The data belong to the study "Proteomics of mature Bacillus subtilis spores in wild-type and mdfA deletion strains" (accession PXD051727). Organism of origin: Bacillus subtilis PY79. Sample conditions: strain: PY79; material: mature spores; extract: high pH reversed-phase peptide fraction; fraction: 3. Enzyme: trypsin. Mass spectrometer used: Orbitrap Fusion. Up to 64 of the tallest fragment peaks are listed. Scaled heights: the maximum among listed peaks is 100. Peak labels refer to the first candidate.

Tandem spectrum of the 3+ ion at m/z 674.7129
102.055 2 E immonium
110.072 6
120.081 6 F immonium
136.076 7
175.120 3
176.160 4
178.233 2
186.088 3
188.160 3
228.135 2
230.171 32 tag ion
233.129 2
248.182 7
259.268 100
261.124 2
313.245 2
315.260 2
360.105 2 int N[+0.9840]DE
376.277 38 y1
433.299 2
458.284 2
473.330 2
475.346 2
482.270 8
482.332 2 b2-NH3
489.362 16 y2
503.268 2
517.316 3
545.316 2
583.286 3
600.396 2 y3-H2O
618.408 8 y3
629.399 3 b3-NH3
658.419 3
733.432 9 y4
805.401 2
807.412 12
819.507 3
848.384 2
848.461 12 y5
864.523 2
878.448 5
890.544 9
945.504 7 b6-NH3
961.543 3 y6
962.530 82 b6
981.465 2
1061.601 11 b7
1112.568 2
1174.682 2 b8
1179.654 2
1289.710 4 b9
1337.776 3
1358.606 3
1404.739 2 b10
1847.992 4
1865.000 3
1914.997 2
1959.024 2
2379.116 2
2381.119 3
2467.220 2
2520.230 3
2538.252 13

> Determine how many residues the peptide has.
13 residues.

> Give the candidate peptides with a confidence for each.
[+229.1629]-RIFNSDVLN[+0.9840]DELK[+229.1629]
Confidence: 0.99

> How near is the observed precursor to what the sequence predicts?
Referenced to the computed m/z of 674.7139, the error is -1.5 ppm.